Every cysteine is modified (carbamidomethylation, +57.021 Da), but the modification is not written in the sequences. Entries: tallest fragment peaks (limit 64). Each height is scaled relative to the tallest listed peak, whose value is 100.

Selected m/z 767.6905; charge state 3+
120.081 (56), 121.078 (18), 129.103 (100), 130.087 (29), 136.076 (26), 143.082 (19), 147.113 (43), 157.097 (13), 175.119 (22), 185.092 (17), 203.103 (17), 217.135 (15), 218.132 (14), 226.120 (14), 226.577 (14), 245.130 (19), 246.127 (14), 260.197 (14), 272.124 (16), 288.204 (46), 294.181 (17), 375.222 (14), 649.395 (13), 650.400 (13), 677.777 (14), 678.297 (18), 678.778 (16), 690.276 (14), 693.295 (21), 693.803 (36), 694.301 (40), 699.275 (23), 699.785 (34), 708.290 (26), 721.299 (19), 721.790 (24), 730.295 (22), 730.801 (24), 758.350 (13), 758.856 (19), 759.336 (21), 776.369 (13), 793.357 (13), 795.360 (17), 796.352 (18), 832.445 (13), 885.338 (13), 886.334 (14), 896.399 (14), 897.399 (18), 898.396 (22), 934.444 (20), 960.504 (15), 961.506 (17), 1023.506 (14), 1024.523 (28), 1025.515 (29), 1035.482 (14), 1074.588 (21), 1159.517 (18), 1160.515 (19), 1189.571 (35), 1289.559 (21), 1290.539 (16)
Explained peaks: 120.08 is imm(F); 129.10 is y1-H2O; 130.09 is y1-NH3; 143.08 is b2; 147.11 is y1; 260.20 is y2; 272.12 is b3; 759.34 is y6-NH3; 776.37 is y6; 795.36 is y14-H2O++; 934.44 is y8; 1035.48 is y9
Peptide matches:
* AAEFFQNEEVTTSANQCNLK (probable, 90%)
Elemental formula: C97H149N27O36S
Theoretical neutral mass: 2300.0379 Da
Mass error: +5.1 ppm
Share of listed intensity explained: 26%
Precursor neutral mass: 2300.050 Da

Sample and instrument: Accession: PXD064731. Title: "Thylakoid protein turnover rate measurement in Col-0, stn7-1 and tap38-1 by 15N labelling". Derived from Arabidopsis thaliana. Recorded for this sample: strain: Col-0; genotype: wild type; treatment: 15N metabolic labelling. The digestion used trypsin. Recorded with HCD fragmentation (instrument: Orbitrap Exploris 240).